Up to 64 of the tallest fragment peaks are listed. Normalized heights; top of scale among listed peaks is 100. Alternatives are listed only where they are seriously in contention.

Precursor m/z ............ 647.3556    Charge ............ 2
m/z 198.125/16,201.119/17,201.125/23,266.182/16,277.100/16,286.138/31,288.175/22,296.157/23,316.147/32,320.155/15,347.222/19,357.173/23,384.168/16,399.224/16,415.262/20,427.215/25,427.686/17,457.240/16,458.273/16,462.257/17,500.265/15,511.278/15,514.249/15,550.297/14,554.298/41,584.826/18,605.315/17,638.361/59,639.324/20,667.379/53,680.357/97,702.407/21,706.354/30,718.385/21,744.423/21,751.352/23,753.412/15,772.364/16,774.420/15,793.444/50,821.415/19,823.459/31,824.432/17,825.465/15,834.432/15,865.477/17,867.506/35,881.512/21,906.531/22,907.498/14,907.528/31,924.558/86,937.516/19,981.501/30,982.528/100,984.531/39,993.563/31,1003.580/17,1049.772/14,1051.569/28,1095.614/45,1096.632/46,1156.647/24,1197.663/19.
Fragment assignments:
- 554.298: y4
- 667.379: y5 +I
- 867.506: y7 +SI
- 982.528: y8 +D
- 1095.614: y9 +I
- 427.215: b4
- 514.249: b5 +S
- 399.224: a4
- 638.361: p-H2O++
- 316.147: internal IDS
Assignment: PTIDSIIEHLR
Confidence: confident, 99%
Modifications: none; Monoisotopic mass: 1292.7089 Da; Species: Homo sapiens; Observed mass: 1292.697 Da

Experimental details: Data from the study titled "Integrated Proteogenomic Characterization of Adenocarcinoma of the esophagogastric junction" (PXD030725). The origin of the sample is Homo sapiens. Recorded for this sample: material: esophagogastric junction tissue. Proteins were digested with trypsin. Acquisition was done on autoflex.